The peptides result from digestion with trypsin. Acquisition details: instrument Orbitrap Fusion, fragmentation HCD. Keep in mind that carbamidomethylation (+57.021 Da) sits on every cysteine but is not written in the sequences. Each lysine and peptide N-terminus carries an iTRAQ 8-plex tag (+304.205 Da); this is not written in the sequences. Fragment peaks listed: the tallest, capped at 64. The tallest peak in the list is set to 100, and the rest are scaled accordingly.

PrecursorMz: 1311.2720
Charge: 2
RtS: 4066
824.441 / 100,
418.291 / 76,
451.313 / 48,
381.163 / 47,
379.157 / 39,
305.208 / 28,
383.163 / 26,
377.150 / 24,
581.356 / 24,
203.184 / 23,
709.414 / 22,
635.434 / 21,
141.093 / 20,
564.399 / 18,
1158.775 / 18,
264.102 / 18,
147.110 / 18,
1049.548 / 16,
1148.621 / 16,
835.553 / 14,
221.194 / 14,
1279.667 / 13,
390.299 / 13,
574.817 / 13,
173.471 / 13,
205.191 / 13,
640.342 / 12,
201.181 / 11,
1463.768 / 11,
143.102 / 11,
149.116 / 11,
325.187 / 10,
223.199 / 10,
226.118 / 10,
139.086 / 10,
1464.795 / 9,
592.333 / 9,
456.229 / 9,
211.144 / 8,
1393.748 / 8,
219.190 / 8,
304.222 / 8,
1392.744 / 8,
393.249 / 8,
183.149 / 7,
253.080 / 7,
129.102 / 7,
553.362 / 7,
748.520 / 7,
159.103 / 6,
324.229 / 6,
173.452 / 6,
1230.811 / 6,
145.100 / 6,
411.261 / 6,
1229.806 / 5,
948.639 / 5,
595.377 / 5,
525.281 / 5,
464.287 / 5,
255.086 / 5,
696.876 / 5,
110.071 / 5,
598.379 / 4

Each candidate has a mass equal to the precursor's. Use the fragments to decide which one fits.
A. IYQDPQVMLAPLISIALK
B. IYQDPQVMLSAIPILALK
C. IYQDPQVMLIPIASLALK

A, IYQDPQVMLAPLISIALK.

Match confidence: 99%
Peak assignments: 451.313 = y1; 564.399 = y2; 635.434 = y3; 748.520 = y4; 835.553 = y5; 948.639 = y6; 1158.775 = y8; 1229.806 = y9; 418.291 = b1; 581.356 = b2; 709.414 = b3; 824.441 = b4; 1049.548 = b6; 1148.621 = b7; 1279.667 = b8; 1392.744 = b9; 1463.768 = b10; 390.299 = a1; 553.362 = a2; 183.149 = int. PL-CO; 211.144 = int. PL; 226.118 = int. PQ; 324.229 = int. PLI; 325.187 = int. PQV; 411.261 = int. PLIS; 595.377 = int. PLISIA; 640.342 = int. PQVMLA; 1230.811 = y9 M+1; 1393.748 = b9 M+1